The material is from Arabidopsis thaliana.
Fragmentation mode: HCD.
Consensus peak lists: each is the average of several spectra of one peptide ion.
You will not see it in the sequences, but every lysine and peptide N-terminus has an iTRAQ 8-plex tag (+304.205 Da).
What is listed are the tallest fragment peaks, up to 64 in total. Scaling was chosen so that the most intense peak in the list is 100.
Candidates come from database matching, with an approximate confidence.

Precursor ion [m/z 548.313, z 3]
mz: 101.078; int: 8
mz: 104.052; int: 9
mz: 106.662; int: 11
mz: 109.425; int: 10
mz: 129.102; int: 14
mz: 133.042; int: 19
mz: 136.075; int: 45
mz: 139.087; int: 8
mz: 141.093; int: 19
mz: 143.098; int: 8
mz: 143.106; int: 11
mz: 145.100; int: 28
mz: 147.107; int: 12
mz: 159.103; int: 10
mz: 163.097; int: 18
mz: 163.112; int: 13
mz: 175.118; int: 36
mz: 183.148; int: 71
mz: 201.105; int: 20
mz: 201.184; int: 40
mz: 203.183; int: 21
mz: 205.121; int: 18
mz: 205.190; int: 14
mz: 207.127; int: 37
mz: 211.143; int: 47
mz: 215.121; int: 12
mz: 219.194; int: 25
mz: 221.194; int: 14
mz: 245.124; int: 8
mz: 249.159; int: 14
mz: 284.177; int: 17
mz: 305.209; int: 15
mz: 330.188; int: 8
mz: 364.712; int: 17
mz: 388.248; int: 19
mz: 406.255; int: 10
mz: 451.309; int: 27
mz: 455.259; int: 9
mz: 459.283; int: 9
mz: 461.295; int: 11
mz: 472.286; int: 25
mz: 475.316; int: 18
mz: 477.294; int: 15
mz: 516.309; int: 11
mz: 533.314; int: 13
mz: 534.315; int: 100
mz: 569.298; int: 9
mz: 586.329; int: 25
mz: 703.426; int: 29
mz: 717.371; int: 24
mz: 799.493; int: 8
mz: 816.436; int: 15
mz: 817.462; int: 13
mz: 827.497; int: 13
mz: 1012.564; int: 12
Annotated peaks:
  175.118 y1 +R
  472.286 y4 +PIS
  586.329 y5 +N
  717.371 y6 +M
  816.436 y7 +V
  1012.564 y9 +PV
  406.255 b1 +T
  477.294 b2 +A
  534.315 b3 +G
  827.497 b6 +PPV
  245.124 y2-NH3
  455.259 y4-NH3
  569.298 y5-NH3
  459.283 b2-H2O
  516.309 b3-H2O
  799.493 a6
  330.188 internal VVM
  104.052 immonium M
  305.209 whole tag
Assignment: TAGPPVVMNPISR
Estimated confidence: very high
Other candidates: n/a
Elemental formula: C65[13C]7H123N20[15N]O20S; Calculated monoisotopic mass: 1641.9179 Da; Matched intensity: 33%; Order not fixed by the main ion series: P5-V6, P10-S12